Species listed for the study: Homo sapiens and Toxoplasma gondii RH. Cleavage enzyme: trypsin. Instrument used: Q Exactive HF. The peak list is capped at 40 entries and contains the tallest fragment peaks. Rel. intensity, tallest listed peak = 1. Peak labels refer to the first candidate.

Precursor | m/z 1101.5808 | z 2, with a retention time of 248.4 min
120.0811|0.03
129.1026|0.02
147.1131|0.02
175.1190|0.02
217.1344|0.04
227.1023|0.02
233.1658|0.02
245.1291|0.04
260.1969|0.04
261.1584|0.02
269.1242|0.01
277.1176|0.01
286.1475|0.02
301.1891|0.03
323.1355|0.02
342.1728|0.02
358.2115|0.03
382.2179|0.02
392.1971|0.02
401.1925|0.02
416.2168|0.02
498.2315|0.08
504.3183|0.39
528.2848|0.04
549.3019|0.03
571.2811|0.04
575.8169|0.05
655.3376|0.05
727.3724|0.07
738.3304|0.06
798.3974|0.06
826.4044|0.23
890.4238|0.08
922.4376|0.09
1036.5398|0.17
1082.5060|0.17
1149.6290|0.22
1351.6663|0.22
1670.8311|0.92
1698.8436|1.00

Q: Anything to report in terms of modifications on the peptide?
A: Negative.

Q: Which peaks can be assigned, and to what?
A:
147.1131  y1 +K
260.1969  y2 +L
504.3183  y4 +PF
286.1475  b2 +ER
498.2315  b4 +PD
826.4044  b7 +LSQ
1036.5398  b9 +PL
1149.6290  b10 +I
1698.8436  b15
129.1026  y1-H2O
269.1242  b2-NH3
1670.8311  a15
217.1344  internal FP-CO
233.1658  internal FL-CO
245.1291  internal FP
261.1584  internal FL
358.2115  internal PFL
392.1971  internal FPF
120.0811  imm(F)

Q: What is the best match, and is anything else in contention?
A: {"ERPDLSQPLISDEAFPFLK": "99%"}